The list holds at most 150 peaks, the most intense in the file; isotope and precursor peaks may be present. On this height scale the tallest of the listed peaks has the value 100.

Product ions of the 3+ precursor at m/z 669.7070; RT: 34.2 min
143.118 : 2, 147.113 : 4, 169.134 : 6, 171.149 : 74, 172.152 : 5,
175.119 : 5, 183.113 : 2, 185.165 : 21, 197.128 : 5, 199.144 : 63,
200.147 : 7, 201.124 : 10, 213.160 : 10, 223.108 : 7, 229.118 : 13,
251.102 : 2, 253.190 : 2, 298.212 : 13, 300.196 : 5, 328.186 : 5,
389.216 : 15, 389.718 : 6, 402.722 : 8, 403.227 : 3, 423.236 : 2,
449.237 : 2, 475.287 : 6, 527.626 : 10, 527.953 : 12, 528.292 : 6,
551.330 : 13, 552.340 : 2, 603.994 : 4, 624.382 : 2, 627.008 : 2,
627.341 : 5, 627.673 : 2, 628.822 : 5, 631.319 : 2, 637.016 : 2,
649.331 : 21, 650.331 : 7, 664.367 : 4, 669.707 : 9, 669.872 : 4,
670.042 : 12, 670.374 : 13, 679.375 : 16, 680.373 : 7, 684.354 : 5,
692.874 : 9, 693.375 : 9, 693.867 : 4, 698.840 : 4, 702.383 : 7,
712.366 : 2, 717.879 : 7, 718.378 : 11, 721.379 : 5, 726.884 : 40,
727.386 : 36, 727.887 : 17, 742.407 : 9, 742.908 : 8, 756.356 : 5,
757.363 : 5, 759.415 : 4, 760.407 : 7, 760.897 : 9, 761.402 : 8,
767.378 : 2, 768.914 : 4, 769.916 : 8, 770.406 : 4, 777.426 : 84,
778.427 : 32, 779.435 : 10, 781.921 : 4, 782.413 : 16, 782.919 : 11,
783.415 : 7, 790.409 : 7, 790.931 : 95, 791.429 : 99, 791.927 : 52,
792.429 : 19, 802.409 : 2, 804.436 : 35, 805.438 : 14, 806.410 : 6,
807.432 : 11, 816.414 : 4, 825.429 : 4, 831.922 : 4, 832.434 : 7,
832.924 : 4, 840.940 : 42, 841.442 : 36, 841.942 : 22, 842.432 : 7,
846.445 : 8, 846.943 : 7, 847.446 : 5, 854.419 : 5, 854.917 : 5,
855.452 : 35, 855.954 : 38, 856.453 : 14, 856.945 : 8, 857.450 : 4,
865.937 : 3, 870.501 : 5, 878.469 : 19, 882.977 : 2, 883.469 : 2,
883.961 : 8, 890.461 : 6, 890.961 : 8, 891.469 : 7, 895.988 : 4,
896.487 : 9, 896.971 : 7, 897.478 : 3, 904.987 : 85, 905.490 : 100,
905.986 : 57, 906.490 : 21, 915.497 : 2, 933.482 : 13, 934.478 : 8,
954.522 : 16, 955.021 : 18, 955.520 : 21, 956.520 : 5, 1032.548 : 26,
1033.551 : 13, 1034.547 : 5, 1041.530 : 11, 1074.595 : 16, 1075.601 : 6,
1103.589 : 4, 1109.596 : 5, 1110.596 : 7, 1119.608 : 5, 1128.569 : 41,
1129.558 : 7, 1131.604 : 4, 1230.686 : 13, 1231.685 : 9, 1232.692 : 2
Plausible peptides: unassigned
Measured neutral mass: 2006.099 Da

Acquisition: The sample under study is from Homo sapiens. The sample: strain: HEK293T; material: cells; treatment: paclitaxel (mitotic arrest); time: mitosis; medium: DMEM with 10% fetal bovine serum; extract: anti-FLAG immunoprecipitation, in-gel digest. Enzyme used for proteolysis: trypsin. MS/MS on Q Exactive HF, fragmentation by HCD.